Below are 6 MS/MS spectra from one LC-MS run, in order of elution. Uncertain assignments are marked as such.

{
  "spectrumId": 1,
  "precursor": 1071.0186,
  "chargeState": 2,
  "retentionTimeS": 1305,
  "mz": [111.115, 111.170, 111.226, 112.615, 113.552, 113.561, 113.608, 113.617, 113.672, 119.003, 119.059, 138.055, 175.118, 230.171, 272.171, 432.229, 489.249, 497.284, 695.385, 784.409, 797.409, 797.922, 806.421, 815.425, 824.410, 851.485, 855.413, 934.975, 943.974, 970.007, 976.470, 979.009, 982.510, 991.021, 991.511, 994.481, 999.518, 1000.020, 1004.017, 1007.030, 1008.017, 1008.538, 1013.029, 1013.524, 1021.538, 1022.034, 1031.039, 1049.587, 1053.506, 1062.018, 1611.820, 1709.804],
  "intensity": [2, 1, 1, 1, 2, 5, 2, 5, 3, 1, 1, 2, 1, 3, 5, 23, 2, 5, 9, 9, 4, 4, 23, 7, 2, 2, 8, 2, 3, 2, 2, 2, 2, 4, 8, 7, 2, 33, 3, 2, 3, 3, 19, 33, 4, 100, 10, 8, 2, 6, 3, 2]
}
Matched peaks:
y1+ 175.12
cleaved tag 230.17
y2+ 272.17
b2+ 432.23
b3+ 489.25
y4+ 497.28
y6+ 695.39
y15-H3PO4++ 806.42
y7+ 851.49
y15++ 855.41
b16-H3PO4++ 934.98
b8-H3PO4+ 994.48
prec-H3PO4++ 1022.03
y9+ 1049.59
prec-H2O++ 1062.02
y15-H3PO4+ 1611.82
y15+ 1709.80
Ranked matches: {"(+229.16)-SN(+0.98)GPT(+79.97)HTSPTRPTPQPR": "85%"}
Share of listed intensity explained: 52% | Order taken from the database: S1-N2, P4-S8, P9-T10, P12-T13, P14-Q15

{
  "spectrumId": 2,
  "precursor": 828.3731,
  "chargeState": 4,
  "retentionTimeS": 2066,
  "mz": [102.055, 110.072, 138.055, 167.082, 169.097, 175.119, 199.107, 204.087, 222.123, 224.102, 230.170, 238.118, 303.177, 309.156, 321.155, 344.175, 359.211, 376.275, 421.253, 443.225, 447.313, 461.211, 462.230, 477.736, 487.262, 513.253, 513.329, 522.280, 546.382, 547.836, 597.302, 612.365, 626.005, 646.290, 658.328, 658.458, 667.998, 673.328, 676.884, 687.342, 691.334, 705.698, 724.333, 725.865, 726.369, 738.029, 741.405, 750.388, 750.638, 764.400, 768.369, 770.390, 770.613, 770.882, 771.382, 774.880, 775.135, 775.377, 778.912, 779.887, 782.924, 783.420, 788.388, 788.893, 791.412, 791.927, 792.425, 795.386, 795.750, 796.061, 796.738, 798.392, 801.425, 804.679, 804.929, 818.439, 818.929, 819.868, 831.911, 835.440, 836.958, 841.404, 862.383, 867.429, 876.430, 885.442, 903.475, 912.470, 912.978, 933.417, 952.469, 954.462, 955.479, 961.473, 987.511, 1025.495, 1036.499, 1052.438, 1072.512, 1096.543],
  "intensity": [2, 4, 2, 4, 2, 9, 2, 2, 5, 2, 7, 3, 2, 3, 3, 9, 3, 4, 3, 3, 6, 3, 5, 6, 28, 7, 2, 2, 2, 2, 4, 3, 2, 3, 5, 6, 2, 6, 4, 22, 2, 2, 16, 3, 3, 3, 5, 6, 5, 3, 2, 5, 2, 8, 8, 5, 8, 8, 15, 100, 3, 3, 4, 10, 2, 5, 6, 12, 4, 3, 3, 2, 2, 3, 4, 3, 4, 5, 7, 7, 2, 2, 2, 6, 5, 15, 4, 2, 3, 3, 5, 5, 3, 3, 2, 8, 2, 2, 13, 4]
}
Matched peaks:
imm E 102.06
y1+ 175.12
cleaved tag 230.17
y6++ 344.18
y8++ 443.23
y4+ 462.23
y9-H3PO4++ 477.74
y10-H3PO4++ 513.25
b6++ 513.33
b7-H3PO4++ 547.84
y12-H3PO4++ 597.30
b8-H3PO4++ 612.37
y12++ 646.29
b2+ 658.46
b9-H3PO4++ 676.88
y6+ 687.34
b9++ 725.87
b9++ 13C 726.37
b10-H3PO4++ 741.41
y7+ 788.39
b11-H3PO4++ 791.93
b11-H3PO4++ 13C 792.43
b11-H2O++ 831.91
y8-H2O+ 867.43
b12++ 876.43
y8+ 885.44
y9-H3PO4+ 954.46
b14-H3PO4++ 961.47
y10-H3PO4+ 1025.50
y9+ 1052.44
y11-H3PO4+ 1096.54
Ranked matches: {"(+229.16)-AK(+229.16)PAAQS(+79.97)EEETATS(+79.97)PAAS(+79.97)PTPQSAER": "90%", "(+229.16)-AK(+229.16)PAAQS(+79.97)EEETAT(+79.97)SPAAS(+79.97)PTPQSAER": "5%"}
The site of the modification is ambiguous.
Share of listed intensity explained: 30% | Order taken from the database: A1-K2, P3-Q6, S7-E9, E10-A12, T13-S14, P15-A17, P21-Q22, S23-E25

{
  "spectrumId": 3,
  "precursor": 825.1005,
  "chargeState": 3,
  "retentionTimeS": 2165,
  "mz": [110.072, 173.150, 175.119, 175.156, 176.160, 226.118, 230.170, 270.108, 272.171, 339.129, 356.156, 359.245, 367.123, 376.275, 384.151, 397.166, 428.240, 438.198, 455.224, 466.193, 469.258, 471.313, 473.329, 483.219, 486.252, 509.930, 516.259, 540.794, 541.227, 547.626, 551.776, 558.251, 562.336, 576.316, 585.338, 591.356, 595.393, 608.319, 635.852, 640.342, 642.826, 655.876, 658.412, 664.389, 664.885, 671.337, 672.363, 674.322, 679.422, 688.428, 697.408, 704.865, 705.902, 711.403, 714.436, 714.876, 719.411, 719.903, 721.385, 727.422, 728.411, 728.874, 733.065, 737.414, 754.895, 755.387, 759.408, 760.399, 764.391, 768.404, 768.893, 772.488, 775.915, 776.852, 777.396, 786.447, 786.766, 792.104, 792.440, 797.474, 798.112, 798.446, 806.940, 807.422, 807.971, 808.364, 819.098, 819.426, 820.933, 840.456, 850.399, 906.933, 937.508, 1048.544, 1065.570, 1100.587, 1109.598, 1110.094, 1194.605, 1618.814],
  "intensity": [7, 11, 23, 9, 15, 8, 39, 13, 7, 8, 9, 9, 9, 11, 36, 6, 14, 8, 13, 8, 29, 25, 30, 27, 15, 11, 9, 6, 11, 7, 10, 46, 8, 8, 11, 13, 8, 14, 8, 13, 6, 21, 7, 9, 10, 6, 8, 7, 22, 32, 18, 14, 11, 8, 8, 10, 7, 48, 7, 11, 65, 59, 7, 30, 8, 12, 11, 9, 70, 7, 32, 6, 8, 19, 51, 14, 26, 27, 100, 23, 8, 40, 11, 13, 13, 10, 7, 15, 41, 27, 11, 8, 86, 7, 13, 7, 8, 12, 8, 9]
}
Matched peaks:
y1+ 175.12
cleaved tag 230.17
y3+ 359.25
b1+ 397.17
b3++ 428.24
y9++ 469.26
internal QEQP 483.22
b5++ 540.79
b6++ 576.32
y5+ 585.34
b7-H3PO4++ 591.36
b7++ 640.34
b8-H3PO4++ 655.88
y6+ 672.36
b8++ 704.87
b9-H3PO4++ 719.90
b9++ 768.89
prec-H3PO4+++ 792.44
prec-H2O+++ 819.10
prec-NH3+++ 819.43
y8+ 840.46
y9+ 937.51
y10-NH3+ 1048.54
y10+ 1065.57
y11+ 1194.61
y15+ 1618.81
Ranked matches: {"(+229.16)-S(+79.97)TK(+229.16)PQAQEQPPASPEALR": "90%", "(+229.16)-ST(+79.97)K(+229.16)PQAQEQPPASPEALR": "10%"}
The site of the modification is ambiguous.
Share of listed intensity explained: 33% | Order taken from the database: T2-K3, P4-Q5, P11-A12, P14-E15, A16-L17

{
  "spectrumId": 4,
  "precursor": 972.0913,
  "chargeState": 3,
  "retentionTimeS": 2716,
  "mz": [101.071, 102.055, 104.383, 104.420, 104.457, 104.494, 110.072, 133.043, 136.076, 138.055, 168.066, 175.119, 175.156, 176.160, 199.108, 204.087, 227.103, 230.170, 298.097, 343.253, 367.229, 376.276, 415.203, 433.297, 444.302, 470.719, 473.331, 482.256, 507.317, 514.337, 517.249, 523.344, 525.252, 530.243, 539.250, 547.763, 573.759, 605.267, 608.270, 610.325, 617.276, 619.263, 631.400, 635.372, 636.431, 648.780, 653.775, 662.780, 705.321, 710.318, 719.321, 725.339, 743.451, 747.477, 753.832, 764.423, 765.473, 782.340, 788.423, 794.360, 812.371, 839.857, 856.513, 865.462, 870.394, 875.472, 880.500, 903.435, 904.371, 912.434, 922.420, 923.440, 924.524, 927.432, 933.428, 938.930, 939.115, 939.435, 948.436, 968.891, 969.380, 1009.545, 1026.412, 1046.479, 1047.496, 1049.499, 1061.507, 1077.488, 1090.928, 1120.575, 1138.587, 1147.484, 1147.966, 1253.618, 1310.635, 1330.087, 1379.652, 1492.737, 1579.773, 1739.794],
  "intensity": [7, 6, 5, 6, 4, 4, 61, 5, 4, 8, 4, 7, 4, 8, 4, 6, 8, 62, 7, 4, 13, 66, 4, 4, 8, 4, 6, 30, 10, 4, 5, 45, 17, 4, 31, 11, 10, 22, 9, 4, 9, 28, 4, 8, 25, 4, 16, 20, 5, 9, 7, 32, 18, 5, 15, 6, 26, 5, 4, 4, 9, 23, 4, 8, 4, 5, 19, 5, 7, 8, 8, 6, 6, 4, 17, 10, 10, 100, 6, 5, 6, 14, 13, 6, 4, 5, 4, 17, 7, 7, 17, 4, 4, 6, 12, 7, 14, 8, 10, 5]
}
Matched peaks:
imm Q 101.07
imm E 102.06
imm H 110.07
imm C(cam) 133.04
cleaved tag 230.17
internal HC(+57.02) 298.10
b1+ 367.23
y1+ 376.28
b6++ 470.72
b2+ 482.26
y2+ 523.34
b7-H2O++ 530.24
b7++ 539.25
b3+ 610.33
b8++ 619.26
y3+ 636.43
b9-H3PO4++ 653.78
b10-H3PO4++ 710.32
b4+ 725.34
b11-H3PO4++ 753.83
y4+ 765.47
b12-H3PO4++ 782.34
b5-H2O+ 794.36
b5+ 812.37
b13-H3PO4++ 839.86
y13-H3PO4++ 870.39
y5+ 880.50
b14-H3PO4++ 904.37
b6-H2O+ 922.42
y14-H3PO4++ 938.93
prec-H3PO4+++ 939.44
b15-H3PO4++ 968.89
y6+ 1009.55
b16-H3PO4++ 1026.41
y16-H3PO4++ 1046.48
a7+ 1049.50
b7+ 1077.49
b17-H3PO4++ 1090.93
y7-H2O+ 1120.58
y7+ 1138.59
b18-H3PO4++ 1147.48
y8+ 1253.62
y9+ 1310.64
y10-H2O+ 1379.65
y11-H2O+ 1492.74
y12-H3PO4+ 1579.77
y13-H3PO4+ 1739.79
Ranked matches: {"(+229.16)-HN(+0.98)QDSQHC(+57.02)S(+79.97)LSGDEEDELFK(+229.16)": "90%"}
Share of listed intensity explained: 69% | Order taken from the database: S9-S11

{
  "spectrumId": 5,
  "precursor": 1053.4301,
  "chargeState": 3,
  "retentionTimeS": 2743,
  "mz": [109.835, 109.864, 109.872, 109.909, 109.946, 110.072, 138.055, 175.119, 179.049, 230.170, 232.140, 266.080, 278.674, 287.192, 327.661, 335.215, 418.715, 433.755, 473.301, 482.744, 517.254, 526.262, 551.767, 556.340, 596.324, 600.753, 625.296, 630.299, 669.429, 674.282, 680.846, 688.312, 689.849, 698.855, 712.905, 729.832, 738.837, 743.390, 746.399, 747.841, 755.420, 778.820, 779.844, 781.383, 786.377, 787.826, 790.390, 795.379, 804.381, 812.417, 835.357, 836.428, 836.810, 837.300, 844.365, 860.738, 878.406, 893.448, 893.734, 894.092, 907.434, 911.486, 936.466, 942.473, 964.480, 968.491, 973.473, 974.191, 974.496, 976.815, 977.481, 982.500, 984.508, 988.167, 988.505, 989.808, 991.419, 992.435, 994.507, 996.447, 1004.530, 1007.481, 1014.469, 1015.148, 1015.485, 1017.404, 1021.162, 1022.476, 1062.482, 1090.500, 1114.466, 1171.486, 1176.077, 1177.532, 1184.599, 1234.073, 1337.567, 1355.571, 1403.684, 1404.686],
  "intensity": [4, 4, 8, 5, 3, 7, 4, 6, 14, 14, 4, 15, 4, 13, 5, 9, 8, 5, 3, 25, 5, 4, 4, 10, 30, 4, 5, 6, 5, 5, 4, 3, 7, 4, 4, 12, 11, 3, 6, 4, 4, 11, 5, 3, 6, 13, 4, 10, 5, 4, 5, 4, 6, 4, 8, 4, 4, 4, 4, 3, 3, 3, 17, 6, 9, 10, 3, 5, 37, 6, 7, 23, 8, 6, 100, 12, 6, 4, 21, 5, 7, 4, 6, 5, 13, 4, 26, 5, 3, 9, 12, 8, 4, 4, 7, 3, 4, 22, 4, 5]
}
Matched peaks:
imm H 110.07
y1+ 179.05
cleaved tag 230.17
y2+ 266.08
b3-H3PO4++ 278.67
b3++ 327.66
b4-H3PO4++ 335.22
b5-H3PO4++ 418.72
b2+ 473.30
b6-H3PO4++ 482.74
b7-H3PO4++ 526.26
b3-H3PO4+ 556.34
b4-H3PO4+ 669.43
b9-H3PO4++ 674.28
b5-H3PO4+ 836.43
b12-H2O++ 836.81
b12-NH3++ 837.30
b6-H3PO4+ 964.48
y9+ 1017.40
y10+ 1114.47
y11+ 1171.49
y13-H2O+ 1337.57
y13+ 1355.57
Ranked matches: {"(+229.16)-SRT(+79.97)LS(+79.97)QSS(+79.97)ESGTLPSGPPGHTMEVSC(+57.02)": "35%", "(+229.16)-S(+79.97)RTLS(+79.97)QSS(+79.97)ESGTLPSGPPGHTMEVSC(+57.02)": "25%", "(+229.16)-SRT(+79.97)LS(+79.97)QS(+79.97)SESGTLPSGPPGHTMEVSC(+57.02)": "10%", "(+229.16)-SRT(+79.97)LS(+79.97)QSSES(+79.97)GTLPSGPPGHTMEVSC(+57.02)": "5%"}
The site of the modification is ambiguous.

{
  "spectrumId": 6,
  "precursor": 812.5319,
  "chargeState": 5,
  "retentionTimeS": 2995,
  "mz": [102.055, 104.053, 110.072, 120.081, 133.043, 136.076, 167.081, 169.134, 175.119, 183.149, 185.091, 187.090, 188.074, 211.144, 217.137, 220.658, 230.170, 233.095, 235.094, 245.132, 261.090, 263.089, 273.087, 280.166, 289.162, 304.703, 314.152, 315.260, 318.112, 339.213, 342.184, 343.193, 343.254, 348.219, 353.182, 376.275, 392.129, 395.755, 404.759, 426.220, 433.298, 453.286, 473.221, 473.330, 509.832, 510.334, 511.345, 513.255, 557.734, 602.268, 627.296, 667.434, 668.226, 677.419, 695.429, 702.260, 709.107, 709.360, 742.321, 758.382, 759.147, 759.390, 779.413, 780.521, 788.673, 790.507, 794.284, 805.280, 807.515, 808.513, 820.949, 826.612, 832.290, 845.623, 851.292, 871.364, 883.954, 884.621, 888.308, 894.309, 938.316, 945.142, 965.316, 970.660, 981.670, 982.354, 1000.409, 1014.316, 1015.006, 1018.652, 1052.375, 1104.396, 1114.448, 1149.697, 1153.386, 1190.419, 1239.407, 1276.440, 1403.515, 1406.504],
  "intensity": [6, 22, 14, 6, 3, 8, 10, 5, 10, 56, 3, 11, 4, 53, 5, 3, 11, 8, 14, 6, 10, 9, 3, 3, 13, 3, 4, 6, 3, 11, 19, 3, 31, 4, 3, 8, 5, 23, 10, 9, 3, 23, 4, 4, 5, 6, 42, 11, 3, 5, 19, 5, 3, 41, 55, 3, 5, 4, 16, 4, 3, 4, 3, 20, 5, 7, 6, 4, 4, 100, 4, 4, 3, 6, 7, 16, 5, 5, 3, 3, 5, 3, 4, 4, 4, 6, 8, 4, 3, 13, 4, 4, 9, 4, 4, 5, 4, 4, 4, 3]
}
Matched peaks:
imm E 102.06
imm M 104.05
imm H 110.07
imm C(cam) 133.04
internal PS-H2O 167.08
y1+ 175.12
internal LP-CO 183.15
internal PS 185.09
internal LP 211.14
internal LM-CO 217.14
cleaved tag 230.17
internal ME-CO 233.10
internal MM-CO 235.09
internal LM 245.13
internal ME 261.09
internal MM 263.09
y2+ 289.16
y5++ 314.15
a1+ 315.26
internal MEG 318.11
internal PLM 342.18
b1+ 343.25
internal PAPS 353.18
internal MME 392.13
y3+ 426.22
b3+ 511.35
y4+ 513.26
y9++ 557.73
internal PLMME 602.27
y5+ 627.30
a5+ 667.43
b5-H2O+ 677.42
b5+ 695.43
y11++ 702.26
y6+ 742.32
a6+ 780.52
b6-H2O+ 790.51
y13-H3PO4++ 794.28
b6+ 808.51
y20+++ 826.61
y7+ 871.36
y8+ 1000.41
b8+ 1018.65
y18-H3PO4++ 1104.40
y9+ 1114.45
b9+ 1149.70
y18++ 1153.39
y20-H3PO4++ 1190.42
y20++ 1239.41
y11+ 1403.52
Ranked matches: {"(+229.16)-LPAPSLPLMMEGNGN(+0.98)GHEHC(+57.02)S(+79.97)DC(+57.02)ENEEDNSHNR at M+1": "85%"}
Share of listed intensity explained: 73% | Order taken from the database: P2-A3, P4-S5, P7-L8, M10-N13, G14-N15, G16-D22, C23-E24

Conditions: Source organism: Mus musculus. The study maps protein phosphorylation in mouse liver at day 5 after partial hepatectomy, the termination phase of liver regeneration. It compares this with control liver. Samples were TMT-labelled and pooled, fractionated by high-pH reverse-phase chromatography, and phosphopeptides were enriched before LC-MS/MS. Recorded for this sample: material: liver; extract: phosphopeptides (IMAC enrichment). Digestion was done with trypsin. Instrument = Q Exactive Plus; fragmentation = HCD.